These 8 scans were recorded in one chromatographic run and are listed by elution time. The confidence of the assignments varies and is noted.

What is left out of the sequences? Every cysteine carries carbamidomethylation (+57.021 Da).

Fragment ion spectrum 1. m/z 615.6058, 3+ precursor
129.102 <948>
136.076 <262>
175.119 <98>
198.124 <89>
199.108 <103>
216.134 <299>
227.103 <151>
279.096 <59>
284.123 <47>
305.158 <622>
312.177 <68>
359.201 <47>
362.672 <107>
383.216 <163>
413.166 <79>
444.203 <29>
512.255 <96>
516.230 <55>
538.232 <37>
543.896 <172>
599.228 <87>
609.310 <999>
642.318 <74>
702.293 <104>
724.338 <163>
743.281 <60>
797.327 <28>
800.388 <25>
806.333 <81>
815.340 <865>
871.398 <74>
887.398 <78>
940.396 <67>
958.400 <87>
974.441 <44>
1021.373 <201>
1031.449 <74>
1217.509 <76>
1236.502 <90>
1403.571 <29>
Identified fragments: [(609.31, "y5"), (815.34, "y15^2"), (305.16, "y5^2"), (216.13, "b2"), (136.08, "immonium Y"), (543.90, "y15^3"), (383.22, "y3"), (724.34, "y6"), (227.10, "internal PE"), (362.67, "y6^2"), (702.29, "y13^2"), (199.11, "b2-17"), (175.12, "y1"), (512.26, "y4"), (1236.50, "b12"), (198.12, "b2-18"), (599.23, "internal PEGEGE"), (958.40, "b10"), (806.33, "y15-18^2"), (413.17, "internal PEGE"), (887.40, "y7"), (1217.51, "y11"), (1031.45, "y9"), (312.18, "y2"), (940.40, "b10-18"), (279.10, "internal YD"), (516.23, "y9^2"), (284.12, "internal PEG"), (974.44, "y8"), (444.20, "y7^2"), (1403.57, "y13"), (797.33, "b8-17")]
Interpretation: SKPEGEGEGSYDPEAHR (almost certain, 98%)
PTMs: none
Monoisotopic mass: 1843.7973 Da
Protein match: Ribosomal protein L5, putative (BN1205_011140, B9PV52)
Taxon: Toxoplasma gondii
Precursor neutral mass: 1843.796 Da

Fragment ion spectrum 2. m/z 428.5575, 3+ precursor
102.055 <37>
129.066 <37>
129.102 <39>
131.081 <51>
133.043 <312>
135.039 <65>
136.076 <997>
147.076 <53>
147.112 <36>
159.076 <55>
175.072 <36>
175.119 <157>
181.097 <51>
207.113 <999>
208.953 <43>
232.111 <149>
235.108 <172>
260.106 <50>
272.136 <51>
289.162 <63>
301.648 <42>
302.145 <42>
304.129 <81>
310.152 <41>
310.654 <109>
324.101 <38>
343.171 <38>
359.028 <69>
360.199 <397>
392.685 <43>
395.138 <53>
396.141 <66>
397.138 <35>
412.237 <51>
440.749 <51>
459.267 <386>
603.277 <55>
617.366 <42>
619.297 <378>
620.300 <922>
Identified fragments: [(147.08, "a2"), (412.24, "y7^2"), (440.75, "y8^2"), (129.10, "y1-18"), (102.06, "immonium E"), (175.07, "b2"), (147.11, "y1")]
Interpretation: SSSAAGPTEHVIK (about even, 45%) / another sequence or form (about even, 55%)
Precursor neutral mass: 1282.651 Da

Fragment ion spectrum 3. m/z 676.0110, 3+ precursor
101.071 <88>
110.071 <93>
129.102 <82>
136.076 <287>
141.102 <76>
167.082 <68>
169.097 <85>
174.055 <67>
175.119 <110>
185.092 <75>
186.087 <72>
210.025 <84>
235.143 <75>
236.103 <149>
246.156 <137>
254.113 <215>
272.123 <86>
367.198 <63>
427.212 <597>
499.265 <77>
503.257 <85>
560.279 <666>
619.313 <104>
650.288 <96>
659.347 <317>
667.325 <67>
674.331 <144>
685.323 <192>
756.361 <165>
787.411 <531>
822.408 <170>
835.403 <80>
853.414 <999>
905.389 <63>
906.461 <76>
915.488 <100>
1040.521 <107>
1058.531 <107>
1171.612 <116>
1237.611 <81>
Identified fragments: [(853.41, "y9"), (427.21, "y9^2"), (787.41, "b7"), (254.11, "internal PSS-18"), (685.32, "y7"), (756.36, "y8"), (674.33, "b6"), (1171.61, "b11"), (1058.53, "b10"), (1040.52, "b10-18"), (619.31, "y13^2"), (110.07, "immonium H"), (101.07, "immonium Q"), (272.12, "internal PSS"), (169.10, "internal PA"), (129.10, "y1-18"), (1237.61, "y13"), (835.40, "y9-18"), (499.27, "y5"), (141.10, "internal PA-28"), (185.09, "internal PS"), (186.09, "internal QG"), (167.08, "internal PS-18"), (667.33, "y7-18")]
Interpretation: KCTVQGLPSSLPAGETGHGK at M+2 (highly likely, 90%)
PTMs: only the fixed ones
Monoisotopic mass: 2023.0157 Da
Protein match: Uncharacterized protein (BN1205_062040, V4YRN2)
Taxon: Toxoplasma gondii
Precursor neutral mass: 2025.011 Da (M+2 peak)

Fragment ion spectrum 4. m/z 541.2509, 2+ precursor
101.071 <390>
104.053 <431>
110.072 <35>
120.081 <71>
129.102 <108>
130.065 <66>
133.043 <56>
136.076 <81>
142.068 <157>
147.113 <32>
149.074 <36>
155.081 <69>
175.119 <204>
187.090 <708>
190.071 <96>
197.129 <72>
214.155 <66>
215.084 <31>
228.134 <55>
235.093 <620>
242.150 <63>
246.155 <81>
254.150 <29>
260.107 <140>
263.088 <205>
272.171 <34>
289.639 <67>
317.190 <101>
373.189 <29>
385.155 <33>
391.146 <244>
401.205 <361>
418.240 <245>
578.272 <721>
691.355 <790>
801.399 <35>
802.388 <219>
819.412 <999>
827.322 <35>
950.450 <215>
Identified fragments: [(819.41, "y7"), (691.36, "y6"), (578.27, "y5"), (235.09, "a2"), (104.05, "immonium M"), (101.07, "immonium Q"), (401.21, "y7-18^2"), (418.24, "y4"), (391.15, "b3"), (802.39, "y7-17"), (950.45, "y8"), (263.09, "b2"), (175.12, "y1"), (260.11, "internal MQ"), (317.19, "y3"), (246.16, "y2"), (289.64, "y5^2"), (214.16, "internal QL-28"), (242.15, "internal QL"), (133.04, "immonium C(cam)"), (801.40, "y7-18"), (373.19, "internal MQL")]
Interpretation: MMQLCTAAR (almost certain, 99%)
PTMs: only the fixed ones
Monoisotopic mass: 1080.4878 Da
Precursor neutral mass: 1080.487 Da

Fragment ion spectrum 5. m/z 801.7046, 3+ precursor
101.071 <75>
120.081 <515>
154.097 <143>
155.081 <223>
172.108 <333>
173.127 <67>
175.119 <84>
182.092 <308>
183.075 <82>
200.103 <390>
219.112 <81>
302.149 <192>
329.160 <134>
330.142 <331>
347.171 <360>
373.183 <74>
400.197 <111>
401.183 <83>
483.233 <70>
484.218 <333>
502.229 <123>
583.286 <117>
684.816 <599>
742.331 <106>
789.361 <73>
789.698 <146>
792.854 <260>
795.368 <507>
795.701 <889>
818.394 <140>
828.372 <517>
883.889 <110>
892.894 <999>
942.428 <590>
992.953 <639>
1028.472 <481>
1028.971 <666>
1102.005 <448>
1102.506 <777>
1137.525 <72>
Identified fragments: [(892.89, "y15^2"), (795.70, "precursor-17^3"), (1102.51, "y19^2 M+1"), (1028.97, "y18^2 M+1"), (992.95, "y17^2"), (684.82, "y11^2"), (942.43, "y16^2"), (828.37, "y14^2"), (120.08, "immonium F"), (795.37, "precursor-18^3"), (1028.47, "y18^2"), (1102.01, "y19^2"), (200.10, "b2"), (347.17, "b3"), (172.11, "a2"), (330.14, "b3-17"), (182.09, "b2-18"), (792.85, "b14^2"), (329.16, "b3-18"), (502.23, "b5-17"), (400.20, "b4-18"), (883.89, "y15-18^2"), (742.33, "y12^2"), (175.12, "y1"), (401.18, "b4-17"), (183.08, "b2-17"), (219.11, "internal AF"), (101.07, "a1"), (1137.53, "y20^2")]
Interpretation: QAFATVEATDACYRPAAPCFR at M+1 (almost certain, 99%)
PTMs: only the fixed ones
Monoisotopic mass: 2401.0943 Da
Protein match: Uncharacterized protein (TGRH88_074740, A0A7J6K3X5)
Taxon: Toxoplasma gondii
Precursor neutral mass: 2402.092 Da (M+1 peak)

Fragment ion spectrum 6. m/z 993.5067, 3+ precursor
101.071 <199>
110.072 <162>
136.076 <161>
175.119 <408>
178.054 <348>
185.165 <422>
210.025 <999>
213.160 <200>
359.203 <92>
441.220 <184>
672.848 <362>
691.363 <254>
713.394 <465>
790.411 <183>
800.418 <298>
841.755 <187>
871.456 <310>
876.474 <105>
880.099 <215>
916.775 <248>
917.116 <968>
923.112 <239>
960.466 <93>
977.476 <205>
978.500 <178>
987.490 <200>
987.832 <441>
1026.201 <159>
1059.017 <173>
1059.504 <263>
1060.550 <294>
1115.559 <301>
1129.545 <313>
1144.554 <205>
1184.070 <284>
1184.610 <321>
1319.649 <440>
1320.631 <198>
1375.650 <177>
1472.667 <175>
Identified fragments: [(987.83, "precursor-17^3"), (1319.65, "y23^2"), (185.17, "a2"), (175.12, "y1"), (672.85, "y11^2"), (1115.56, "y19^2"), (1060.55, "y9"), (691.36, "y5"), (880.10, "y23^3"), (987.49, "precursor-18^3"), (213.16, "b2"), (101.07, "immonium Q"), (441.22, "y3"), (1059.02, "y18^2"), (110.07, "immonium H")]
Interpretation: LVQN[+0.9840]GVHIEVQIMGDHFGNVVHLHER (highly likely, 90%)
PTMs: deamidation on N4
Monoisotopic mass: 2977.4981 Da
Protein match: pyruvate carboxylase (BN1205_032410, V4YQK1)
Taxon: Toxoplasma gondii
Precursor neutral mass: 2977.498 Da

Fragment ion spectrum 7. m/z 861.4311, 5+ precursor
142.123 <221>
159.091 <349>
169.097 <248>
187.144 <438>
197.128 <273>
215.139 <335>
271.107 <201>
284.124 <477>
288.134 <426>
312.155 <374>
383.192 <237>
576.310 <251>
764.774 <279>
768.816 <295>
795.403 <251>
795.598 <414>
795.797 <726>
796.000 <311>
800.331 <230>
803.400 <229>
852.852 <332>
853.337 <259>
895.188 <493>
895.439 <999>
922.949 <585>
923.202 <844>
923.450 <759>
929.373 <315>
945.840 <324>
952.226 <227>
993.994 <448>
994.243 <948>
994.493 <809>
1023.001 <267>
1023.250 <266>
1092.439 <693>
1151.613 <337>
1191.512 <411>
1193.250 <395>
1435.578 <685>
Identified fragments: [(795.80, "y35^5 M+2"), (187.14, "a2"), (795.60, "y35^5 M+1"), (1193.25, "y31^3"), (312.16, "b3-18"), (1151.61, "y10"), (215.14, "b2"), (945.84, "y25^3"), (796.00, "y35^5 M+3"), (197.13, "b2-18"), (576.31, "y10^2"), (795.40, "y35^5")]
Interpretation: LTDPAVQPYDDHDPNLPKPFHVSLPGYHPSLCTYVLAK at M+1 (about even, 55%) / another sequence or form (about even, 45%)
Precursor neutral mass: 4302.119 Da (M+1 peak)

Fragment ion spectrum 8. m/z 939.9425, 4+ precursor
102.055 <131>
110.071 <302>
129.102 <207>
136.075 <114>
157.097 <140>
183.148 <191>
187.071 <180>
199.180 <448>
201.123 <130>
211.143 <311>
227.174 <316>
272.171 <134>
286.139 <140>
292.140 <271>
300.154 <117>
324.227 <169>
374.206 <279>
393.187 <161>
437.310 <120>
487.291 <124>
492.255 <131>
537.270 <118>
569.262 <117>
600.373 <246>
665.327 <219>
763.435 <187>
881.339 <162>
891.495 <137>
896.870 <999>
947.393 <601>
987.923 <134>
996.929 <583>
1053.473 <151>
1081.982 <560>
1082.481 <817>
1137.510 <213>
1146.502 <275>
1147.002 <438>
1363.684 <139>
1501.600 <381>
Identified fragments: [(896.87, "y15^2"), (1082.48, "y19^2 M+1"), (947.39, "y16^2"), (996.93, "y17^2"), (1081.98, "y19^2"), (199.18, "a2"), (1147.00, "y20^2 M+1"), (1501.60, "y12"), (227.17, "b2"), (211.14, "internal LP"), (110.07, "immonium H"), (374.21, "internal PLY"), (1146.50, "y20^2"), (292.14, "internal PGH"), (600.37, "b5"), (665.33, "internal PLYYQ"), (129.10, "internal GV-28"), (183.15, "internal LP-28"), (763.44, "b6"), (187.07, "internal EG"), (324.23, "b3"), (881.34, "y7"), (393.19, "internal TPGH"), (1053.47, "y18^2"), (157.10, "internal GV"), (286.14, "internal EGV"), (1363.68, "b12"), (891.50, "b7"), (987.92, "y17-18^2"), (272.17, "y2"), (102.06, "immonium E"), (201.12, "internal VT"), (487.29, "internal LPLY"), (437.31, "b4"), (537.27, "internal PLYY"), (300.15, "internal EGI"), (136.08, "immonium Y")]
Interpretation: LLPLYYQGTQEGVEGIVTPGHPCYSLSACCMPR at M+3 (highly likely, 90%) / LLPLYYQGTQ[+0.9840]EGVEGIVTPGHPCYSLSACCMPR at M+2 (less likely, 5%)
Deamidation and a 13C precursor both add about 1 Da.
PTMs: only the fixed ones
Monoisotopic mass: 3752.7459 Da
Protein match: Alveolin domain containing intermediate filament IMC4 (BN1205_024040, A0A0F7UX90)
Taxon: Toxoplasma gondii
Precursor neutral mass: 3755.741 Da (M+3 peak)

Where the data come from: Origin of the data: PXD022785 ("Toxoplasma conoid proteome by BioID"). The material is from Toxoplasma gondii RH. Recorded for this sample: strain: RH Δku80 TATi; material: tachyzoites; treatment: biotin; dose: 150 µM; time: 24 h; medium: ED1 medium in human foreskin fibroblasts; extract: streptavidin pulldown. Proteolysis: trypsin. Acquisition instrument: Q Exactive.